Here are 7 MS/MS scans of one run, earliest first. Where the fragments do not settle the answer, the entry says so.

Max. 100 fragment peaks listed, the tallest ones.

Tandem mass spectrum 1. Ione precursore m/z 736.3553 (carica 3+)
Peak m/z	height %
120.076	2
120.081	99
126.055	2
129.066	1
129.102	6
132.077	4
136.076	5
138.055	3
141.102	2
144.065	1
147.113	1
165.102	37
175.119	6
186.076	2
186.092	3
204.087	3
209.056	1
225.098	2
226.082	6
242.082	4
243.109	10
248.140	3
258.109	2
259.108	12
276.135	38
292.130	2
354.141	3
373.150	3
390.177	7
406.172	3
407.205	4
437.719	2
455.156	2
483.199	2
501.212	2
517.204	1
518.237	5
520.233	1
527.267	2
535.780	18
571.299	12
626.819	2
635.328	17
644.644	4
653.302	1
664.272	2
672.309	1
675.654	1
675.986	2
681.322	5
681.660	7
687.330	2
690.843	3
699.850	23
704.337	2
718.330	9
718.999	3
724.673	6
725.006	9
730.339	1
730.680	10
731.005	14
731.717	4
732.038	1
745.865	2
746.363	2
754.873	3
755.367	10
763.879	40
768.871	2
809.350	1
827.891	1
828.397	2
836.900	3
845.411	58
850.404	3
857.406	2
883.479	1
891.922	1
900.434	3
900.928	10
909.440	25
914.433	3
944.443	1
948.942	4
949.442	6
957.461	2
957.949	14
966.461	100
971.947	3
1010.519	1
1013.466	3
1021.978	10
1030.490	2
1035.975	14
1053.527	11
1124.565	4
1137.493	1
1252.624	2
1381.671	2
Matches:
* FQNQYQEQAPVRPTGQC(+57.02)R [almost certain]
Intensity explained: 75%; Protein match: Chitin-binding type-2 domain-containing protein (A0A8R2R3Z3); Position in protein: 30-47
Fragment assignments: 120.08 [immonium F]; 136.08 [immonium Y]; 175.12 [y1]; 243.11 [QN internal]; 248.14 [a2]; 258.11 [QE internal]; 259.11 [b2-NH3]; 276.14 [b2]; 292.13 [QY internal]; 373.15 [b3-NH3]; 390.18 [b3]; 406.17 [NQY internal]; 437.72 [y7^2+]; 501.21 [b4-NH3]; 518.24 [b4]; 520.23 [y4]; 527.27 [y9-NH3^2+]; 535.78 [y9^2+]; 571.30 [y10^2+]; 626.82 [y11-NH3^2+]; 635.33 [y11^2+]; 644.64 [y16^3+]; 664.27 [b5-NH3]; 687.33 [y17^3+]; 690.84 [y12-H2O^2+]; 699.85 [y12^2+]; 718.33 [y6]; 730.68 [p-NH3^3+]; 754.87 [y13-H2O^2+]; 755.37 [y13-NH3^2+]; 763.88 [y13^2+]; 809.35 [b6]; 836.90 [y14-NH3^2+]; 845.41 [y14^2+]; 857.41 [y7-NH3]; 900.43 [y15-H2O^2+]; 900.93 [y15-NH3^2+]; 909.44 [y15^2+]; 957.46 [y16-H2O^2+]; 957.95 [y16-NH3^2+]; 966.46 [y16^2+]; 1021.98 [y17-NH3^2+]; 1030.49 [y17^2+]; 1053.53 [y9-NH3]; 1124.57 [y10-NH3]; 1137.49 [b9]; 1252.62 [y11-NH3]; 1381.67 [y12-NH3]

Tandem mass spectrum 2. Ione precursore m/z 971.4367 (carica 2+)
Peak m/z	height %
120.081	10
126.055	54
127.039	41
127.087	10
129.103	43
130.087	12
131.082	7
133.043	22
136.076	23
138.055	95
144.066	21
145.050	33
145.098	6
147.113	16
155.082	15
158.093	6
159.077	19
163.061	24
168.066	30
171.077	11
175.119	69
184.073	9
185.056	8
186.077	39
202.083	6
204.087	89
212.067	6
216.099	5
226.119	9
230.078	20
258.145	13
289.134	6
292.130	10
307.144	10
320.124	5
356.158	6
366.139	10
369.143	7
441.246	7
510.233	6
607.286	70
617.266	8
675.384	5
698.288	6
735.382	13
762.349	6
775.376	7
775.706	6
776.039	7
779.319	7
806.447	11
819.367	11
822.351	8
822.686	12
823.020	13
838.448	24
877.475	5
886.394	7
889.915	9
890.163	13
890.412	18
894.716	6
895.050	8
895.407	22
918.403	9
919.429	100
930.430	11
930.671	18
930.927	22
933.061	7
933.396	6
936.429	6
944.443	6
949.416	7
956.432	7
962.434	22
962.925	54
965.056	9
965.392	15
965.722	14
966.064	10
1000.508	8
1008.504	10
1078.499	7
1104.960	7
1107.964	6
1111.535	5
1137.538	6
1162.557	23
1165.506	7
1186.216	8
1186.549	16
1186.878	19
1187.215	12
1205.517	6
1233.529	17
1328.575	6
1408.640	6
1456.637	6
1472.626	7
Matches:
* RAEEQYSYSYSSTSQR [highly likely]
Intensity explained: 12%; Protein match: Uncharacterized protein (100216499, B7U2V3); Position in protein: 38-53
Fragment assignments: 136.08 [immonium Y]; 158.09 [y1-NH3]; 175.12 [y1]; 962.43 [p-H2O^2+]; 962.93 [p-NH3^2+]; 1078.50 [y9]; 1165.51 [y10]; 1328.58 [y11]; 1456.64 [y12]

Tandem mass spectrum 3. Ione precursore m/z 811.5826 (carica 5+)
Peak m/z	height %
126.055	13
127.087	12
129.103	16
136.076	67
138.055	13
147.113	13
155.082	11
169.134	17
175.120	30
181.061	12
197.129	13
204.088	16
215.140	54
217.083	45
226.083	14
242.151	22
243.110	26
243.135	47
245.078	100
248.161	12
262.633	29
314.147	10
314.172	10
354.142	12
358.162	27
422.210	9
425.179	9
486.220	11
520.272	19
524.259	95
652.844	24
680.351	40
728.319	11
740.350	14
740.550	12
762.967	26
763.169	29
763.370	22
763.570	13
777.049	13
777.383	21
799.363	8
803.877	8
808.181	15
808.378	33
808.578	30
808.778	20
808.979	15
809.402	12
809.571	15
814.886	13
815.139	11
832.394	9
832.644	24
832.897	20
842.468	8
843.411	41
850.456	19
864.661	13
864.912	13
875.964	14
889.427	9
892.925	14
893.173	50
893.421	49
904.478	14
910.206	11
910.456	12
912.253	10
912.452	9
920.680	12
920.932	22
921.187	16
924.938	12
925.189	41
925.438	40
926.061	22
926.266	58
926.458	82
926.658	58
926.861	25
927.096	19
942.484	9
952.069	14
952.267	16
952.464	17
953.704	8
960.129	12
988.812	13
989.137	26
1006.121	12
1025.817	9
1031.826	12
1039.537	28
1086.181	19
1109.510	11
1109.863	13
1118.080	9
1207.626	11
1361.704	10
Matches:
* DEIQNQAYQSVSSSHGHGHGVSSHYGPPAPVYGVPHDR [highly likely]
Intensity explained: 34%; Protein match: Putative cuticle protein (BmorCPG14, C0H6E1); Position in protein: 74-111
Fragment assignments: 136.08 [immonium Y]; 175.12 [y1]; 217.08 [a2]; 245.08 [b2]; 262.63 [y4^2+]; 314.15 [NQA internal]; 358.16 [b3]; 422.21 [y7^2+]; 486.22 [b4]; 520.27 [y9^2+]; 524.26 [y4]; 652.84 [y12^2+]; 680.35 [y6]; 728.32 [b6]; 799.36 [b7]; 808.18 [p-NH3^5+]; 808.38 [p-NH3^5+ isotope]; 808.58 [p-NH3^5+ 2nd isotope]; 808.78 [p-NH3^5+ 3rd isotope]; 843.41 [y7]; 942.48 [y8]; 988.81 [y29^3+]; 1039.54 [y9]; 1207.63 [y11]; 1361.70 [y13]

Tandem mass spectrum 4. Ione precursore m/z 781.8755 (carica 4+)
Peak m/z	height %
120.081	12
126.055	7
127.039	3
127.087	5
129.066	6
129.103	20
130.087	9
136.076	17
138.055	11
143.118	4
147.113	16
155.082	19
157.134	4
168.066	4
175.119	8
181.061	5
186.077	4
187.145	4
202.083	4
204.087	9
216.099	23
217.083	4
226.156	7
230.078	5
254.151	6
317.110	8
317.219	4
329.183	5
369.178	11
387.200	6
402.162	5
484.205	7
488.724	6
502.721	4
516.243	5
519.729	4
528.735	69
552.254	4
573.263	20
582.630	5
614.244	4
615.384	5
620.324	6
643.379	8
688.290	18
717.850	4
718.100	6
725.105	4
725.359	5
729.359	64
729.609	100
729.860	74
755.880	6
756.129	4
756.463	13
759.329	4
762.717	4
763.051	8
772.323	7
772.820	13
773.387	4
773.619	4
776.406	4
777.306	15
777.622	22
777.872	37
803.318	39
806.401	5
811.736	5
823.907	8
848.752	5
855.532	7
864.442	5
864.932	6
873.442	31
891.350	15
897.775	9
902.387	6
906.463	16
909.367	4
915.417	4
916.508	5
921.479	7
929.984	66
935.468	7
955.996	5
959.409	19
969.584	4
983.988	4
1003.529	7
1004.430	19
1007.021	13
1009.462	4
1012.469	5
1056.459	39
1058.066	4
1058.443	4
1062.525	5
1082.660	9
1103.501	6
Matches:
* EQHDQAAEIHGQAVNAAVDHSWQAVDAVK [about even]
Fragment assignments: 129.10 [y1-H2O]; 130.09 [y1-NH3]; 147.11 [y1]; 317.22 [y3]; 502.72 [b9-H2O^2+]; 777.62 [p-NH3^4+]; 777.87 [p-NH3^4+ isotope]; 891.35 [b8-H2O]; 909.37 [b8]; 1003.53 [y9]; 1004.43 [b9-H2O]

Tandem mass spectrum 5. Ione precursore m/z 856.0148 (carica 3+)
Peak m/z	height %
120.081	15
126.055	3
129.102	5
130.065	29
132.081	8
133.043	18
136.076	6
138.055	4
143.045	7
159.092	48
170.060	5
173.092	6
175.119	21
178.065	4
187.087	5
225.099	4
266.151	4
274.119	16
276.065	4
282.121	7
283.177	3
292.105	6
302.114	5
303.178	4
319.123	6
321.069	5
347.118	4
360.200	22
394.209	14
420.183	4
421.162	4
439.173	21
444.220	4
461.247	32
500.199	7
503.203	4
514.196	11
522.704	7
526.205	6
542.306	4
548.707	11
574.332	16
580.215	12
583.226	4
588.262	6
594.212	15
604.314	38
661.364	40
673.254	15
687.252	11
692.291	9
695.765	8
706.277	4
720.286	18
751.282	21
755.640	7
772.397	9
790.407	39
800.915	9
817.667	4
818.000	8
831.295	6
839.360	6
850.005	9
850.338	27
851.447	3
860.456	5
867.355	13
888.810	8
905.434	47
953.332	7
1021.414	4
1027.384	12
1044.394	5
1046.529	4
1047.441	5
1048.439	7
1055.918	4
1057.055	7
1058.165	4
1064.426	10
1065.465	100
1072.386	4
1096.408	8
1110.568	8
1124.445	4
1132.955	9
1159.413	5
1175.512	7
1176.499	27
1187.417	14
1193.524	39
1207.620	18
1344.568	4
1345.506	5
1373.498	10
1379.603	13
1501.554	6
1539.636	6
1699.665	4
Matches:
* DWHSGHFC(+57.02)C(+57.02)WQC(+57.02)DESLTGQR [almost certain]
Intensity explained: 74%
Fragment assignments: 120.08 [immonium F]; 133.04 [immonium C(cam)]; 159.09 [immonium W]; 175.12 [y1]; 225.10 [HS internal]; 274.12 [a2]; 276.07 [C(+57.02)D internal]; 282.12 [HSG internal]; 302.11 [b2]; 303.18 [y2]; 319.12 [C(+57.02)W-CO internal]; 321.07 [C(+57.02)C(+57.02) internal]; 347.12 [C(+57.02)W internal]; 360.20 [y3]; 421.16 [b3-H2O]; 439.17 [b3]; 444.22 [y4-NH3]; 461.25 [y4]; 514.20 [b8^2+]; 526.21 [b4]; 574.33 [y5]; 583.23 [b5]; 588.26 [y10-H2O^2+]; 594.21 [b9^2+]; 661.36 [y6]; 687.25 [b10^2+]; 692.29 [a6]; 720.29 [b6]; 751.28 [b11^2+]; 755.64 [y18^3+]; 772.40 [y7-H2O]; 790.41 [y7]; 817.67 [y19^3+]; 818.00 [y19^3+ isotope]; 831.30 [b12^2+]; 839.36 [a7]; 850.01 [p-H2O^3+]; 850.34 [y13^2+]; 867.36 [b7]; 888.81 [b13^2+]; 905.43 [y8]; 953.33 [b14^2+]; 1027.38 [b8]; 1044.39 [b16-H2O^2+]; 1048.44 [y9-NH3]; 1055.92 [y17-NH3^2+]; 1064.43 [y17^2+]; 1065.47 [y9]; 1124.45 [y18-NH3^2+]; 1132.96 [y18^2+]; 1175.51 [y10-H2O]; 1176.50 [y10-NH3]; 1187.42 [b9]; 1193.52 [y10]; 1345.51 [a10]; 1373.50 [b10]; 1379.60 [y11]; 1501.55 [b11]; 1539.64 [y12]; 1699.67 [y13]

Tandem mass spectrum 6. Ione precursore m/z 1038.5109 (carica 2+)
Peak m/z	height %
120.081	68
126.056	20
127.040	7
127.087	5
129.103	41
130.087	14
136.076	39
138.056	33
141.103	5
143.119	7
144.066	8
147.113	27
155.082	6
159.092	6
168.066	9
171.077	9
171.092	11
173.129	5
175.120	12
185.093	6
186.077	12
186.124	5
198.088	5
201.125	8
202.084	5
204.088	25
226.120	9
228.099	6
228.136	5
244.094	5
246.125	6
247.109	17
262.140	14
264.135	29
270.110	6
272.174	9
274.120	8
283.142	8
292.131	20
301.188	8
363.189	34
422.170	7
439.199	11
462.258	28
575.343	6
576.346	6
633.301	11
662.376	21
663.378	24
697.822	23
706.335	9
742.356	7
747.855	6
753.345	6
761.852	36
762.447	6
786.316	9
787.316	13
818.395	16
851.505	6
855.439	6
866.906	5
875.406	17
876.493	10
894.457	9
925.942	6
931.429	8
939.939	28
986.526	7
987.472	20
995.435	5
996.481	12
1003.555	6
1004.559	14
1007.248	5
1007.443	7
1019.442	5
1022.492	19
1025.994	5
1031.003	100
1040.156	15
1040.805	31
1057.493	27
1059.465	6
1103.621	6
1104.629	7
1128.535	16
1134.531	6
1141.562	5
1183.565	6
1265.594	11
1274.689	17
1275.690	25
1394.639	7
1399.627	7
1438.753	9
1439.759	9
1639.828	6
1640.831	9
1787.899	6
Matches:
* QYFSNYGNVQNVSIVTDK [almost certain]
Intensity explained: 29%
Fragment assignments: 120.08 [immonium F]; 129.10 [y1-H2O]; 130.09 [y1-NH3]; 136.08 [immonium Y]; 147.11 [y1]; 262.14 [y2]; 264.14 [a2]; 274.12 [b2-H2O]; 292.13 [b2]; 363.19 [y3]; 422.17 [b3-NH3]; 439.20 [b3]; 462.26 [y4]; 575.34 [y5]; 662.38 [y6]; 786.32 [b6-NH3]; 986.53 [y9-NH3]; 1003.56 [y9]

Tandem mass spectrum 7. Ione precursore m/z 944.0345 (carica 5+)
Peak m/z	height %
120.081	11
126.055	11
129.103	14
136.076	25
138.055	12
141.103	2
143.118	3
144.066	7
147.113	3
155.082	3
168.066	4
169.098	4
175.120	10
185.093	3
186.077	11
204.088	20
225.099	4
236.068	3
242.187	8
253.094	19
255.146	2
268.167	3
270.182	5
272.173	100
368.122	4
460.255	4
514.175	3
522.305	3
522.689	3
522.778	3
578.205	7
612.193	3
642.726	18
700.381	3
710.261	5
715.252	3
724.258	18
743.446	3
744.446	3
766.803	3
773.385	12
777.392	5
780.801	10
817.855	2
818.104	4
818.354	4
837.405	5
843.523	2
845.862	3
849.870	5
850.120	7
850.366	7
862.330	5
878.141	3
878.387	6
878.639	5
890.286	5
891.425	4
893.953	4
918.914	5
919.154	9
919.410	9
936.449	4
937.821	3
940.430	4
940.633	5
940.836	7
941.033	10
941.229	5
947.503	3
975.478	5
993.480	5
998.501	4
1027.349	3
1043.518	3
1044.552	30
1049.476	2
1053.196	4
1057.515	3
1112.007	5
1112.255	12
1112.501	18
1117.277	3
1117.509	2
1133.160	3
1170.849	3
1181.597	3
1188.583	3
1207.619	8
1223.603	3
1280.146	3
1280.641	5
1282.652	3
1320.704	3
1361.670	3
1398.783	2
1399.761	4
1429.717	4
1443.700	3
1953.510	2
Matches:
* DHDEDYDHQEYIYPSYGGLHHNLFGHQQLYPGLGYGLDPR [highly likely]
Intensity explained: 50%; Protein match: Cuticle protein (A0A8R1WGL9); Position in protein: 161-200
Fragment assignments: 120.08 [immonium F]; 136.08 [immonium Y]; 155.08 [PG internal]; 175.12 [y1]; 185.09 [PS internal]; 225.10 [a2]; 253.09 [b2]; 255.15 [y2-NH3]; 268.17 [PGL internal]; 272.17 [y2]; 368.12 [b3]; 514.18 [b8^2+]; 522.78 [y10^2+]; 578.21 [b9^2+]; 612.19 [b5]; 642.73 [b10^2+]; 715.25 [b11-H2O^2+]; 724.26 [b11^2+]; 777.39 [y7]; 780.80 [b12^2+]; 862.33 [b13^2+]; 890.29 [b7]; 940.43 [p-H2O^5+]; 940.63 [p-NH3^5+]; 940.84 [p-NH3^5+ isotope]; 941.03 [p-NH3^5+ 2nd isotope]; 941.23 [p-NH3^5+ 3rd isotope]; 947.50 [y9]; 998.50 [y27^3+]; 1027.35 [b8]; 1044.55 [y10]; 1207.62 [y11]; 1320.70 [y12]

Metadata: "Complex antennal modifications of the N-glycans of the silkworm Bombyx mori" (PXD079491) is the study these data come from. Organism(s): Bombyx mori. The study characterises the N-glycome and N-glycoproteome of the silkworm Bombyx mori larvae and pupae, including virus-susceptible and virus-resistant strains, and finds glucuronylated and phosphorylcholine-modified glycans. The deposited run is a HILIC-enriched tryptic glycopeptide sample used to identify which proteins carry these glycans. Recorded for this sample: extract: HILIC glycopeptide enrichment, trypsin in-solution digest. Proteins were proteolysed with trypsin. The mass spectrometer used was Q Exactive HF, with HCD as the fragmentation method.